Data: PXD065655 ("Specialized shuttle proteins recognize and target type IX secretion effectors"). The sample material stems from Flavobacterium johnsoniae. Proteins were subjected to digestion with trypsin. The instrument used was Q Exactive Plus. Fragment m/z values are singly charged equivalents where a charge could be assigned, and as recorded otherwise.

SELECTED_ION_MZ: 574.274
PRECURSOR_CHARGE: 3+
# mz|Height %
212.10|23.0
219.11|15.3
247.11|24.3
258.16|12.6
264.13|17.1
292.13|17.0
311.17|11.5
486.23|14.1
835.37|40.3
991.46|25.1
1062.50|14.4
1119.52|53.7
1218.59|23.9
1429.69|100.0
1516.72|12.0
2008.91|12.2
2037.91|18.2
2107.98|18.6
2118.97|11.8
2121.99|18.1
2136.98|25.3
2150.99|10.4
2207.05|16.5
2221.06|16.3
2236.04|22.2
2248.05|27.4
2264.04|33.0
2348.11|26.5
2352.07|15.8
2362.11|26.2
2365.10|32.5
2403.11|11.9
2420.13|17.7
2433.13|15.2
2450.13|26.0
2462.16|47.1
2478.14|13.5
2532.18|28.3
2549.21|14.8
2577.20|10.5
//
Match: (+57.02)-FSPNVGAGVYWHSDK
Match confidence: 85%
Competing matches: something else (confidence 15%)
PTMs: carbamidomethylation on the N-terminus | Formula: C79H109N21O23 | Calculated mass: 1719.8005 Da | Share of listed intensity explained: 36% | Backbone bonds with an ion: 8 of 14 | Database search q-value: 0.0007 | Observed mass: 1719.800 Da | Order not shown by the fragments: P3-N4, G8-V9, Y10-W11, H12-K15
Matched peaks: 264.13 -> a2, 292.13 -> b2, 311.17 -> PNV internal, 486.23 -> y4, 835.37 -> y6, 991.46 -> y8, 1062.50 -> y9, 1119.52 -> y10, 1218.59 -> y11, 1429.69 -> y13, 1516.72 -> y14